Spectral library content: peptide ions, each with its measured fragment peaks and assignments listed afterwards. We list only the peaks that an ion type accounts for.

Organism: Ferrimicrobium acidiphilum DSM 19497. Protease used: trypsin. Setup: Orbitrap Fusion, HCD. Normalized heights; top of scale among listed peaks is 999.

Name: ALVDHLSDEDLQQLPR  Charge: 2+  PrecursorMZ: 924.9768
m/z 157.133; relInt 35; assignment a2
m/z 175.119; relInt 16; assignment y1
m/z 185.129; relInt 77; assignment b2
m/z 225.098; relInt 17; assignment internal DH-CO
m/z 251.150; relInt 36; assignment internal HL
m/z 253.093; relInt 57; assignment internal DH
m/z 255.146; relInt 22; assignment y2-NH3
m/z 272.172; relInt 152; assignment y2
m/z 284.197; relInt 26; assignment b3
m/z 352.162; relInt 41; assignment internal VDH
m/z 366.180; relInt 52; assignment internal DHL
m/z 385.257; relInt 60; assignment y3
m/z 399.227; relInt 21; assignment b4
m/z 453.212; relInt 15; assignment internal DHLS
m/z 465.248; relInt 21; assignment internal LVDH
m/z 508.290; relInt 138; assignment a5
m/z 513.316; relInt 52; assignment y4
m/z 536.285; relInt 261; assignment b5
m/z 621.373; relInt 99; assignment a6
m/z 641.375; relInt 79; assignment y5
m/z 649.369; relInt 282; assignment b6
m/z 716.866; relInt 26; assignment y12-H2O^2+
m/z 725.871; relInt 324; assignment y12^2+
m/z 736.403; relInt 55; assignment b7
m/z 754.460; relInt 216; assignment y6
m/z 774.380; relInt 28; assignment y13-H2O^2+
m/z 774.880; relInt 45; assignment y13-H2O^2+ isotope
m/z 783.385; relInt 179; assignment y13^2+
m/z 823.911; relInt 25; assignment y14-H2O^2+
m/z 832.920; relInt 173; assignment y14^2+
m/z 851.428; relInt 83; assignment b8
m/z 869.485; relInt 104; assignment y7
m/z 889.457; relInt 43; assignment y15^2+
m/z 915.974; relInt 226; assignment prec-H2O^2+
m/z 998.531; relInt 193; assignment y8
m/z 1095.500; relInt 129; assignment b10
m/z 1113.557; relInt 190; assignment y9
m/z 1182.576; relInt 42; assignment y10-H2O
m/z 1200.589; relInt 999; assignment y10
m/z 1208.582; relInt 45; assignment b11
m/z 1295.655; relInt 25; assignment y11-H2O
m/z 1313.672; relInt 502; assignment y11
m/z 1336.641; relInt 67; assignment b12
m/z 1450.732; relInt 117; assignment y12
m/z 1464.695; relInt 61; assignment b13
m/z 1565.756; relInt 120; assignment y13
m/z 1577.784; relInt 80; assignment b14
Conf.: very strong